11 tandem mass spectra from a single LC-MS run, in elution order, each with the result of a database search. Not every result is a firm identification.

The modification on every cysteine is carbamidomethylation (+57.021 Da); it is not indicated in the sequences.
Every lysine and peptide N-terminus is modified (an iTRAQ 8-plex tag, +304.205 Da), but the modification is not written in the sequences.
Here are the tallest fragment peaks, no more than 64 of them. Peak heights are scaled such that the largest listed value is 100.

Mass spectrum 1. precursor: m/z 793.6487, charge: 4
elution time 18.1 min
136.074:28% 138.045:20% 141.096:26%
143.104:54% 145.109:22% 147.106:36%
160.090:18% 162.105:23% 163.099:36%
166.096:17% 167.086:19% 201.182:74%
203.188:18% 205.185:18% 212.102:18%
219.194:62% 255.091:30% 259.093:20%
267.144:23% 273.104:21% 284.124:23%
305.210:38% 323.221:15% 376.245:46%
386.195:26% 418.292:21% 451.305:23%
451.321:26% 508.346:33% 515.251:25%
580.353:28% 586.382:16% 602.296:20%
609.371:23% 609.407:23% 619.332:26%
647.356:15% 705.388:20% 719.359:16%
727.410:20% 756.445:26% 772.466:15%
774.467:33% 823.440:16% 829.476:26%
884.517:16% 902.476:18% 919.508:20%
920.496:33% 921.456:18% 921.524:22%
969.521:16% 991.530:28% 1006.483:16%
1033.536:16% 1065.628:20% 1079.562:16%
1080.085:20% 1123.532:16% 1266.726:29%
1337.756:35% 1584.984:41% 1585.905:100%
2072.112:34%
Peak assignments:
376.245 b1
305.210 intact tag
920.496 y5
774.467 b5
136.074 imm. Y
580.353 y2
991.530 y6
451.321 y1
756.445 b5-18
602.296 y8(2+)
902.476 y5-18
921.456 y14(2+)
586.382 b3
823.440 y4
What it could be:
- APLTSPSATAETYTSADPDAPNEEK	0.90
Cleavage: one end was not made by the enzyme

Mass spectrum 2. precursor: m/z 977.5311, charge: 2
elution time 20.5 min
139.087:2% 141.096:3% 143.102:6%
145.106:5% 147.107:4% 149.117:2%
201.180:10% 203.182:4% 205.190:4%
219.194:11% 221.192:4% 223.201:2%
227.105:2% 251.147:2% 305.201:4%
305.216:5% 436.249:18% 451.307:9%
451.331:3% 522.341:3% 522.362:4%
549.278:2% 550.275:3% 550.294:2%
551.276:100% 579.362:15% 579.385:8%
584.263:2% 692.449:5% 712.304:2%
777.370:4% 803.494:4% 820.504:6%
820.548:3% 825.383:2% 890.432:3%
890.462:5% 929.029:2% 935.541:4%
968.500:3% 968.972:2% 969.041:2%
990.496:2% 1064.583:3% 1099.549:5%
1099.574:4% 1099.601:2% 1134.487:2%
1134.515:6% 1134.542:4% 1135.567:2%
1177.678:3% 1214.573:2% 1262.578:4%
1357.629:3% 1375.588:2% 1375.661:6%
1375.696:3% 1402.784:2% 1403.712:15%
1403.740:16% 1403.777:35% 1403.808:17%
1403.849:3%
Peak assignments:
551.276 b2
1403.777 y10
436.249 b1
451.307 y1
579.385 y3
820.504 y5
1375.661 b9
692.449 y4
890.462 b5
803.494 y5-17
777.370 b4
935.541 y6
1134.542 b7
1262.578 b8
522.362 y2
1357.629 b9-18
1064.583 y7
968.500 precursor-18(2+)
1177.678 y8
What it could be:
- MDPELEN[+0.9840]QIGAK	0.99

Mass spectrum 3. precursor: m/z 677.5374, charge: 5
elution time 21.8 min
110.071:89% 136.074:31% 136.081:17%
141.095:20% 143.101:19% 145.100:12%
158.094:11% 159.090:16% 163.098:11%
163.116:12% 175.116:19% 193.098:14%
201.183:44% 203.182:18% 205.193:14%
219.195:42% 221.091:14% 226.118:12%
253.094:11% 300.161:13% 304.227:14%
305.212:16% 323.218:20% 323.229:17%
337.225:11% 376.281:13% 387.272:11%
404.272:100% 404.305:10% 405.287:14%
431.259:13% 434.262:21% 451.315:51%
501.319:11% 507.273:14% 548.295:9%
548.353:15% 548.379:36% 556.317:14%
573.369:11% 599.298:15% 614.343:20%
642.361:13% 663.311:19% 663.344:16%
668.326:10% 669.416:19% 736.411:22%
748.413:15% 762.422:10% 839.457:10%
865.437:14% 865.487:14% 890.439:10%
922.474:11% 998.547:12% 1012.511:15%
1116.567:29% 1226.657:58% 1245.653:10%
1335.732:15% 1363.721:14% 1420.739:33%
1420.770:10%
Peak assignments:
110.071 imm. H
451.315 y1
136.074 imm. Y
159.090 imm. W
305.212 intact tag
748.413 b4
922.474 b6
548.295 b2
What it could be:
- NESLSSEHPHVNLEQYSSFWQEK	0.40

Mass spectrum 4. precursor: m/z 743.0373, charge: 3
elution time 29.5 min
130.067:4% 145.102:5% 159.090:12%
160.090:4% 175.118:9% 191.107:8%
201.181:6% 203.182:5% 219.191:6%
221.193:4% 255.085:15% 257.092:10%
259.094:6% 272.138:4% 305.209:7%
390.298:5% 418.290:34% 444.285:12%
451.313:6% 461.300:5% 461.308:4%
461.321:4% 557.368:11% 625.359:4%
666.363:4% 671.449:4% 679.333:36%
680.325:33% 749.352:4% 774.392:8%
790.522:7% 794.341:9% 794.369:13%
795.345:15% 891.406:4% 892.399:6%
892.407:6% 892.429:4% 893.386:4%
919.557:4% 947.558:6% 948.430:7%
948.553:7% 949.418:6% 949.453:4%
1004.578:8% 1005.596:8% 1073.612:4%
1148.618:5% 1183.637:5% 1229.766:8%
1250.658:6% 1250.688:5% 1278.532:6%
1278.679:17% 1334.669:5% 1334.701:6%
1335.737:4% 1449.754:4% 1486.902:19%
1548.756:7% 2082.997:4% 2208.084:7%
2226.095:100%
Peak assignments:
679.333 y5
794.369 y6
159.090 imm. W
557.368 b2-17
175.118 y1
1004.578 b6
305.209 intact tag
948.553 b5 iso1
948.430 y8
1334.701 b10
1278.532 y12
892.407 y7 iso1
947.558 b5
1148.618 b8
272.138 y2-17
671.449 b3
461.308 b1
919.557 a5
891.406 y7
1073.612 b7-18
What it could be:
- RLPFEGSGEGPN[+0.9840]GFWNR via the M+2 peak	0.90

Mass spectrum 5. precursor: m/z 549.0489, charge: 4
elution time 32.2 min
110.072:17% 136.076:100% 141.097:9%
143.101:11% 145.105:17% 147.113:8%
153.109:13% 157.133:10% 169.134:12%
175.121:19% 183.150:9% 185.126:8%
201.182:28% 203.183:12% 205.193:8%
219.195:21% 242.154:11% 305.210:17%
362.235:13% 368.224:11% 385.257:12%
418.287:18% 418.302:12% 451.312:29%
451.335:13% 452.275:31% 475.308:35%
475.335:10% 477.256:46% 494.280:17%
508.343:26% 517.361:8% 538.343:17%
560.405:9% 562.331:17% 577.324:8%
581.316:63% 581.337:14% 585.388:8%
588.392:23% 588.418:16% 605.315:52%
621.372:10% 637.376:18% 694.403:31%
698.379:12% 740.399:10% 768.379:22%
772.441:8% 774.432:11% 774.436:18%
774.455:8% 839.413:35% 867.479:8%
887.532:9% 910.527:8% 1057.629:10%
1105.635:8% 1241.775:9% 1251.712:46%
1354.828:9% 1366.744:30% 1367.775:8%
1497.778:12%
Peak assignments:
581.316 b2
1251.712 y12
452.275 b1
694.403 b3
1366.744 y13
175.121 y1
305.210 intact tag
562.331 y10(2+)
385.257 y3
1497.778 y14
368.224 y3-17
740.399 y14-18(2+)
910.527 y8-17
1105.635 y10-18
What it could be:
- FELMDGAPVRGESIPIR via the M+2 peak	0.99

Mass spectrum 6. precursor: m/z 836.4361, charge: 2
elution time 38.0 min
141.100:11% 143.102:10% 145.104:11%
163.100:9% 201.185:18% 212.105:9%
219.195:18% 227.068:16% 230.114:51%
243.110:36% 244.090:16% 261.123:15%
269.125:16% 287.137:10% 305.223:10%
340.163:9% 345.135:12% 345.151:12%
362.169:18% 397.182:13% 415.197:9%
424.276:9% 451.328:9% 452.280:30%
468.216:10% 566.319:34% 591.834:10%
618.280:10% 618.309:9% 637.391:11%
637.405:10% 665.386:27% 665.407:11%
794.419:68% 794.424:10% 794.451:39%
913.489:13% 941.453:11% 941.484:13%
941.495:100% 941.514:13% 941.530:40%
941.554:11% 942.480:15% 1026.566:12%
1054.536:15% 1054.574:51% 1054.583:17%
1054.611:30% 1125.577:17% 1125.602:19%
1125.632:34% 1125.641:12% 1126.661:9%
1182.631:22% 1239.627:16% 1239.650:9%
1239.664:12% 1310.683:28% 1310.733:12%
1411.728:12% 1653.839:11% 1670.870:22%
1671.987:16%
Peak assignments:
941.495 b5
230.114 internal GAT
566.319 b2
1125.632 b7
452.280 b1
1310.683 b10
665.386 b3
1182.631 b8
362.169 y3
1054.583 b6
244.090 y2-17
261.123 y2
1239.664 b9
345.135 y3-17
1411.728 b11
637.391 a3
794.424 b4
618.280 y7
424.276 a1
415.197 y4-18
What it could be:
- FNVEFIAGGATQN	0.99
Cleavage: one end was not made by the enzyme

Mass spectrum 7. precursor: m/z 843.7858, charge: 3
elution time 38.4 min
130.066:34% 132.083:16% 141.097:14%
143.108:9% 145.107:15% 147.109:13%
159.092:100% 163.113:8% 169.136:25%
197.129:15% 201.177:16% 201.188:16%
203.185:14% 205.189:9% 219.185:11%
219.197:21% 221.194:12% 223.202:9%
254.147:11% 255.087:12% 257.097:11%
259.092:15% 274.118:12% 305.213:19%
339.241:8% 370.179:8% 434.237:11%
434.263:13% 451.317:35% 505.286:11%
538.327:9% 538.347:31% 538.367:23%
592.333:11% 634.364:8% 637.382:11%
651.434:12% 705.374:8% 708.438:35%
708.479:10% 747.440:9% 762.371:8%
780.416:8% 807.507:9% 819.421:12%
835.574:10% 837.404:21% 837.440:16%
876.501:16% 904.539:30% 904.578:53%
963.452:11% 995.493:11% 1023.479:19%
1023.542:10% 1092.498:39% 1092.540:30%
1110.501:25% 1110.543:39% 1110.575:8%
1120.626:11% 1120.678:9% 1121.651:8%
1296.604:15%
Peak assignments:
159.092 imm. W
904.578 y6
1110.543 b8
451.317 y1
538.347 y2
1092.540 b8-18
305.213 intact tag
837.440 b6
1296.604 b9
434.263 b1
651.434 y3
819.421 b6-18
592.333 b3
505.286 b2
780.416 b5
What it could be:
- EASTSGWSWISEPVGISK	0.99
Cleavage: one end was not made by the enzyme

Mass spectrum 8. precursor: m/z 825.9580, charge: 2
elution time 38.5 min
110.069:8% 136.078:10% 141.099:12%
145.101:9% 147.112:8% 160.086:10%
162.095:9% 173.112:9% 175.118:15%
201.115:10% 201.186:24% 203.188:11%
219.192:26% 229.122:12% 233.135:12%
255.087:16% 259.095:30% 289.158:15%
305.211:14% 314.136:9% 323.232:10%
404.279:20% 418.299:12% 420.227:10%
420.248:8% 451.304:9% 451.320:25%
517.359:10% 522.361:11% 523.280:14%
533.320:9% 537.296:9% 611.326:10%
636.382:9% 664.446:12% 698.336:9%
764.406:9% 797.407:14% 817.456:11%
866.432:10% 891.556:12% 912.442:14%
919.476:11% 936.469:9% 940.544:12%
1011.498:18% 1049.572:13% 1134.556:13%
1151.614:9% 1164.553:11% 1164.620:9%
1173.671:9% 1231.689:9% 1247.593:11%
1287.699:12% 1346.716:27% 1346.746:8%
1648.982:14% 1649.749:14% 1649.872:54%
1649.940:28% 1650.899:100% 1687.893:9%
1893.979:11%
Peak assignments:
1650.899 precursor
404.279 b1
175.118 y1
289.158 y2
305.211 intact tag
1134.556 y9
664.446 b3
891.556 b5
817.456 precursor-17(2+)
517.359 b2
What it could be:
- VIFQVIENN[+0.9840]NR	0.40
- VIFQVIEN[+0.9840]NNR	0.15

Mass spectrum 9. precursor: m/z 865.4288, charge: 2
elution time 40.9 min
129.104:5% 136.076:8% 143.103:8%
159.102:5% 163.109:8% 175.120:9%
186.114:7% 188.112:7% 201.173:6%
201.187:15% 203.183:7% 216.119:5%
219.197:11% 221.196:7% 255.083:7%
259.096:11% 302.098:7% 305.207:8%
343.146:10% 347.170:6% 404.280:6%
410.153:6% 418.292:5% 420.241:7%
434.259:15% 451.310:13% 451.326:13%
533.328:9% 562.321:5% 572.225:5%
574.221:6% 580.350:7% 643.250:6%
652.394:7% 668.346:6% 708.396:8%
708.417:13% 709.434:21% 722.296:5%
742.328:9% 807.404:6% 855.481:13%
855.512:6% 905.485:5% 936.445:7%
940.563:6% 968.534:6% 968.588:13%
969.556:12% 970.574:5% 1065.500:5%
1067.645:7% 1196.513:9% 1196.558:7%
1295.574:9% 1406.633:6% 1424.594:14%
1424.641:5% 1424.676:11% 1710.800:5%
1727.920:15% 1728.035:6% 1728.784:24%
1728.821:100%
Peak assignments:
434.259 b1
533.328 b2
1295.574 y10
175.120 y1
1196.513 y9
936.445 y7
807.404 y6
1065.500 y8
What it could be:
- EVMEELENFER via the M+1 peak	0.85

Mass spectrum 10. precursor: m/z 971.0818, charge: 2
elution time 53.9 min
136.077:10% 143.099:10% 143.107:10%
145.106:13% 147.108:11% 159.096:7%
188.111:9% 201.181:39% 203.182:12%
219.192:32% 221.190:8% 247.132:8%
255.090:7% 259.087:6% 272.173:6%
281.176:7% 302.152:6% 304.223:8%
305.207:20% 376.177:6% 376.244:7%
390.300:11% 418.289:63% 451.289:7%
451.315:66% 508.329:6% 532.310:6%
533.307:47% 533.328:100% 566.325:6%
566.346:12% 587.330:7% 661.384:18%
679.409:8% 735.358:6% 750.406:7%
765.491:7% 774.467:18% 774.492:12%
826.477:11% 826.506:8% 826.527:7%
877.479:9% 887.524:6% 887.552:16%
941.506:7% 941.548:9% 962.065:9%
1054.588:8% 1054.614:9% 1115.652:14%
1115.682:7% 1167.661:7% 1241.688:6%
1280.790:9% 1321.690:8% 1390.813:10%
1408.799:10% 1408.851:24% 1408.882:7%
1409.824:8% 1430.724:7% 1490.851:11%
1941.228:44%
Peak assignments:
533.328 b2
451.315 y1
418.289 b1
1408.851 y9
774.467 b4
661.384 b3
887.552 b5
1115.652 b7
566.346 y2
1490.851 b10
390.300 a1
1390.813 y9-18
962.065 precursor-18(2+)
1280.790 y8
1054.614 y6
826.506 y4
941.506 y5
What it could be:
- IN[+0.9840]QLIIDFLDK	0.98

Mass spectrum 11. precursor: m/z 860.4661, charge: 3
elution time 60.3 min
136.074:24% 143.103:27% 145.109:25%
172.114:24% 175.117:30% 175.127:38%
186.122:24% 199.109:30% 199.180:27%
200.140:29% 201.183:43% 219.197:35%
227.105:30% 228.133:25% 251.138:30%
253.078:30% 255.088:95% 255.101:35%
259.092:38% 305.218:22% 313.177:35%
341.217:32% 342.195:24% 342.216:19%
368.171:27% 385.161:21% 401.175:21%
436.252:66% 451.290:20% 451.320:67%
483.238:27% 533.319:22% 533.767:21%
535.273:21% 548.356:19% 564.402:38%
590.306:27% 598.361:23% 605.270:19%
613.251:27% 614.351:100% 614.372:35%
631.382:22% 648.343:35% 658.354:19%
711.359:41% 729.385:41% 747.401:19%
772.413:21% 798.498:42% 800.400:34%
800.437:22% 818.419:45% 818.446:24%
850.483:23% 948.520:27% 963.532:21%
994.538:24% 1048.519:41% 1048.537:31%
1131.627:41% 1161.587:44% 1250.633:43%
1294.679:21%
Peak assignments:
436.252 b1
1161.587 b8-18
1250.633 b9
1048.519 b7-18
1131.627 y11
729.385 y7
648.343 b3
614.372 y6
341.217 internal AVVA
175.117 y1
818.446 b5
800.437 y8
342.216 y3-17
747.401 b4
What it could be:
- MPDVAM[+15.9949]TLAVVALFAN[+0.9840]GPTAIR	0.90

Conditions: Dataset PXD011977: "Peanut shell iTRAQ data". The material is from Arachis hypogaea. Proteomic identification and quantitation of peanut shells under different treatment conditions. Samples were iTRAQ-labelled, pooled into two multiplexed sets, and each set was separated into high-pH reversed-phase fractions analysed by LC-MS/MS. Sample details: run type: fraction series; material: shell; extract: high-pH reversed-phase peptide fraction; itraq channels: mixed treatment conditions. Enzyme: trypsin. Which instrument? TripleTOF 5600.